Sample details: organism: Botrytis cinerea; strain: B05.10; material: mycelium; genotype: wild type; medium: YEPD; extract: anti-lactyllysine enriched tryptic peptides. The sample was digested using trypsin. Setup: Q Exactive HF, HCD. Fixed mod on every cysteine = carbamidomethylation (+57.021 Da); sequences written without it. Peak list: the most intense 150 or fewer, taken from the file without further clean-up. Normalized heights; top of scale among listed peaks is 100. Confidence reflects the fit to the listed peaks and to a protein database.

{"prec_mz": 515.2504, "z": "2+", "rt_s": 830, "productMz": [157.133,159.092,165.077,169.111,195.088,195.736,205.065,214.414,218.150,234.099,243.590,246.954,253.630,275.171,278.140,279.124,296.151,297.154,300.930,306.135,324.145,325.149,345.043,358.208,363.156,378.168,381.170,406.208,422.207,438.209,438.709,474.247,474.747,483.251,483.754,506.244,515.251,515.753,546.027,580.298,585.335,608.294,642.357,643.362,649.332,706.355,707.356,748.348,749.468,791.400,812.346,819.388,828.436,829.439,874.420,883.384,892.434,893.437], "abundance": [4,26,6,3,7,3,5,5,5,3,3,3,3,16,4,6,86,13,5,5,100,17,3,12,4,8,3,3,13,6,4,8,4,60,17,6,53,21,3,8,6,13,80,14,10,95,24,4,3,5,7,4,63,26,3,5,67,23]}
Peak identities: y2 218.150, y3 275.171, y4 422.207, y7 649.332, y8 706.355, y9 892.434, b2 324.145, b3 381.170, b6 608.294, b7 2+ 378.168, b8 812.346, b9 883.384, y4-CH4SO 358.208, y7-CH4SO 585.335, y8-CH4SO 642.357, y9-CH4SO 828.436, y9-NH3 2+ 438.209, b2-H2O 306.135, b3-H2O 363.156, b8-CH4SO 748.348, b9-CH4SO 819.388, a2 296.151, a6 580.298, precursor-CH4SO 2+ 483.251, precursor-H2O 2+ 506.244, precursor 2+ 515.251, internal M[Oxidation]G 205.065, immonium W 159.092, a2 iso1 297.154, b2 iso1 325.149, y9-NH3 2+ iso1 438.709, precursor-CH4SO 2+ iso1 483.754, precursor 2+ iso1 515.753, y8-CH4SO iso1 643.362, y8 iso1 707.356, y9-CH4SO iso1 829.439, y9 iso1 893.437
Proposed sequence: HWGGGIM[Oxidation]GAK
Certainty: 99%
Competing matches: none
Mods: oxidation on M7
Precursor error: +0.1 ppm
Bond coverage: 7 of 9
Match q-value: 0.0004
Neutral mass: 1028.486 Da